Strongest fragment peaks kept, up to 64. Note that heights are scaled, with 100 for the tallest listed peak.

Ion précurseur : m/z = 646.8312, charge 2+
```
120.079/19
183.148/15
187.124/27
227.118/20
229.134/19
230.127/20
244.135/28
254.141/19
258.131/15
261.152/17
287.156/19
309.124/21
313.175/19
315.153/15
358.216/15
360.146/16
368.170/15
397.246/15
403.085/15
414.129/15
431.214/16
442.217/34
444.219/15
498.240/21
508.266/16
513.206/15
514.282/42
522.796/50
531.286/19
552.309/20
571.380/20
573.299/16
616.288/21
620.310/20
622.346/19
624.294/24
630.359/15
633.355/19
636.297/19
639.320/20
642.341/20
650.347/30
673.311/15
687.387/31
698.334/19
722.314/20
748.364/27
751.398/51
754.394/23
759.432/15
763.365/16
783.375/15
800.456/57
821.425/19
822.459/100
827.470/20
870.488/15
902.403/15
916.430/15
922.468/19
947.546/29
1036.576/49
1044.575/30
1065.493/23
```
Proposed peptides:
- M[Oxidation]TPFLGVLQDR (prob. 90%)
Mods: oxidation on M1
Formula: C57H93N15O17S
Error: -9.0 ppm
Share of listed intensity explained: 20%
Measured neutral mass: 1291.648 Da
Ion assignments: immonium F at 120.079; y9-NH3++ at 514.282; y9++ at 522.796; y4 at 531.286; y5 at 630.359; y6 at 687.387; y7 at 800.456; y8 at 947.546; y9 at 1044.575

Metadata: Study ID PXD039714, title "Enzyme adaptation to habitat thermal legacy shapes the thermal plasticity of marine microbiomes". Sample details: organism: marine sediment microbial community; material: marine sediment proteome. Digestion of the proteins employed trypsin. The spectra were recorded on TripleTOF 5600.